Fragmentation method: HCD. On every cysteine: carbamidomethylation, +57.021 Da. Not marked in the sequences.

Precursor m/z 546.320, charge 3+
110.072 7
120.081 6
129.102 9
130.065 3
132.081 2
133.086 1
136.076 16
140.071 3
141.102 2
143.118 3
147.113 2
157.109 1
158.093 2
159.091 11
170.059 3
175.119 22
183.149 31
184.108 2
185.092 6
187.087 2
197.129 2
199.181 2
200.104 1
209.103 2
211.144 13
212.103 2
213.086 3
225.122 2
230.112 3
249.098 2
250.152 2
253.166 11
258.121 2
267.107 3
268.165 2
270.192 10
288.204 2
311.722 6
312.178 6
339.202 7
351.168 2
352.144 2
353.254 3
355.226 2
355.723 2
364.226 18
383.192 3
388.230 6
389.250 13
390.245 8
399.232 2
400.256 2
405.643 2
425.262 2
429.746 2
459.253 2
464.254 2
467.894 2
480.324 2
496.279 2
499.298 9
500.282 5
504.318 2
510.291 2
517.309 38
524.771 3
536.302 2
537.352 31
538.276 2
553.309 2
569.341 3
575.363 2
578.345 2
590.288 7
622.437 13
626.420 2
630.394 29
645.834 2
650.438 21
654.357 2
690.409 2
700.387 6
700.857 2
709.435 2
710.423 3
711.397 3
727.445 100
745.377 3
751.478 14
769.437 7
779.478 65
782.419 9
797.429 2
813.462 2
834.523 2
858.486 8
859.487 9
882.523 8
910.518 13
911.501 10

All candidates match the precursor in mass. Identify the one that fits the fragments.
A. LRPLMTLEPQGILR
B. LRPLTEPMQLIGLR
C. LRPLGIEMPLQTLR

C, LRPLGIEMPLQTLR.

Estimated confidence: 90%
Peaks accounted for: [(157.109, "y1-H2O"), (158.093, "y1-NH3"), (175.119, "y1"), (183.149, "int. PL-CO"), (211.144, "int. PL"), (212.103, "int. QT-H2O"), (230.112, "int. QT"), (250.152, "y4-H2O^2+"), (253.166, "b2-NH3"), (268.165, "int. PLG"), (270.192, "b2"), (288.204, "y2"), (339.202, "int. PLQ"), (355.226, "y6-H2O^2+"), (364.226, "y6^2+"), (389.250, "y3"), (390.245, "b7^2+"), (429.746, "y7^2+"), (480.324, "b4"), (499.298, "y4-H2O"), (500.282, "y4-NH3"), (510.291, "int. PLGIE"), (517.309, "y4"), (537.352, "b5"), (622.437, "a6"), (630.394, "y5"), (650.438, "b6"), (709.435, "y6-H2O"), (710.423, "y6-NH3"), (727.445, "y6"), (751.478, "a7"), (779.478, "b7"), (858.486, "y7"), (882.523, "a8"), (910.518, "b8")]